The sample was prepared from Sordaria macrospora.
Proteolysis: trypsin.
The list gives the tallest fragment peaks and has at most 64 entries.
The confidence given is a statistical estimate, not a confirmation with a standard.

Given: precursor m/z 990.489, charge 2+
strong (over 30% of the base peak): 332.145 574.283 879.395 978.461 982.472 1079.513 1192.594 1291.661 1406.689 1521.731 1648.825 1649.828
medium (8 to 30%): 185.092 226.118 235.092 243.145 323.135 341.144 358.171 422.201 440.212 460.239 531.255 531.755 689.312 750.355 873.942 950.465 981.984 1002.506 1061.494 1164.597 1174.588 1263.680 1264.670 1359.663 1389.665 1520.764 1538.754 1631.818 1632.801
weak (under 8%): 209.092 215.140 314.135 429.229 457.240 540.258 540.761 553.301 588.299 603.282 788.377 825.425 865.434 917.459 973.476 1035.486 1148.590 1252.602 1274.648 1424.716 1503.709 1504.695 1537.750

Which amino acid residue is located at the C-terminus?
Glutamate, written E.

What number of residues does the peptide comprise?
18 amino acid residues.

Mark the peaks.
internal PS: 185.092
internal TL: 215.140
y2: 235.092
internal NK: 243.145
y3-H2O: 314.135
y3: 332.145
internal DNK: 358.171
internal VDNK: 457.240
y4: 460.239
b10-H2O^2+: 531.255
b10^2+: 540.258
y5: 574.283
b6: 603.282
y6: 689.312
b7: 750.355
y7: 788.377
b8: 879.395
a9: 950.465
b9: 978.461
y9: 1002.506
b10-H2O: 1061.494
b10: 1079.513
a11: 1164.597
b11-H2O: 1174.588
b11: 1192.594
b12-NH3: 1274.648
b12: 1291.661
y12-H2O: 1359.663
b13-NH3: 1389.665
b13: 1406.689
b14-NH3: 1503.709
b15: 1648.825
b15 isotope: 1649.828

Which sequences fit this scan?
RTGNSSFEVTLVDNKPSE
Conf.: very high

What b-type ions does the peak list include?
b6, b7, b8, b9, b10, b11, b12, b13 and b15.